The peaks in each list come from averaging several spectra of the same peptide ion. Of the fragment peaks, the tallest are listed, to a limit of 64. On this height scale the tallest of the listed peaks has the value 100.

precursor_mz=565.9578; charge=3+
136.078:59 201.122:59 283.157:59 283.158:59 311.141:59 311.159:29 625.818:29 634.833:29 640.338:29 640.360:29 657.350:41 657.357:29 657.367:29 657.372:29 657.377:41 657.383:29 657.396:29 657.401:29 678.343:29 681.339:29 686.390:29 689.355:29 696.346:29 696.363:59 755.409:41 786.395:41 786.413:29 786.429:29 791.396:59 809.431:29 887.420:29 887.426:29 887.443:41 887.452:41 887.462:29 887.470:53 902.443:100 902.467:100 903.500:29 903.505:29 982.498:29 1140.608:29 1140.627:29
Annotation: 136.078 = imm. Y, 311.141 = b2, 634.833 = y12-H2O²⁺, 640.338 = y6-NH3, 657.357 = y6, 678.343 = b6-H2O, 696.346 = b6, 786.395 = y7, 791.396 = b7-H2O, 809.431 = b7, 887.443 = y8, 982.498 = y9-H2O, 1140.608 = y11-H2O
Best candidate: YFVQTGLTENEGPLK
Conf.: probable, 90%
Theoretical neutral mass: 1694.8516 Da
Bond coverage: 5 of 14
Order not shown by the fragments: Y1-F2, V3-G6, N10-K15

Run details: The origin of the sample is Zea mays. Dissociation method: CID.